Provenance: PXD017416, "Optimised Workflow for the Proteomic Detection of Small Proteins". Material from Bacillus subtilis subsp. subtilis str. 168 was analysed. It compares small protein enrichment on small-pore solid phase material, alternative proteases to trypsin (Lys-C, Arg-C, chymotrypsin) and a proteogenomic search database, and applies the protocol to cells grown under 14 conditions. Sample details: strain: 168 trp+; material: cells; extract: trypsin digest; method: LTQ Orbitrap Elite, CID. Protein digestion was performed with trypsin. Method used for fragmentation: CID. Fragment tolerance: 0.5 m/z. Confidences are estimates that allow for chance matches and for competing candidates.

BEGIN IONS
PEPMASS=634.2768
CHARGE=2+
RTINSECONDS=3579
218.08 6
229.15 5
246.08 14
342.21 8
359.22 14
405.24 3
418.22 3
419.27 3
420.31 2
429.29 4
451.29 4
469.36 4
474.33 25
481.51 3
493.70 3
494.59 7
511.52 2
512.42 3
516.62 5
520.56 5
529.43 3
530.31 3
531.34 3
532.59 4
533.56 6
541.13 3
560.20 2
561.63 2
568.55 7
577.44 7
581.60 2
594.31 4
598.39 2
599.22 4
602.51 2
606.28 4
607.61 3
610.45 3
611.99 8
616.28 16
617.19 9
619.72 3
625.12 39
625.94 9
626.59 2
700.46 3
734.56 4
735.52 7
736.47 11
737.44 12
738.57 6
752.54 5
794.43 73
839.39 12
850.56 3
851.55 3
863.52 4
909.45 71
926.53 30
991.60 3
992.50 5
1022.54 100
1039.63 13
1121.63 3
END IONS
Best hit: [Carbamidomethyl]-GMLDPEYEEK - leaning; else GM[Carbamidomethyl]LDPEYEEK - doubtful
The fragments leave the site open.
Neutral mass: 1266.539 Da
Peak identities, taking the likeliest candidate: a2 (218.08), b2 (246.08), b3-NH3 (342.21), b3 (359.22), y3 (405.24), b4 (474.33), p-H2O^2 (625.12), b6 (700.46), y6 (794.43), b7 (863.52), y7 (909.45), b8 (992.50), y8 (1022.54), b9 (1121.63)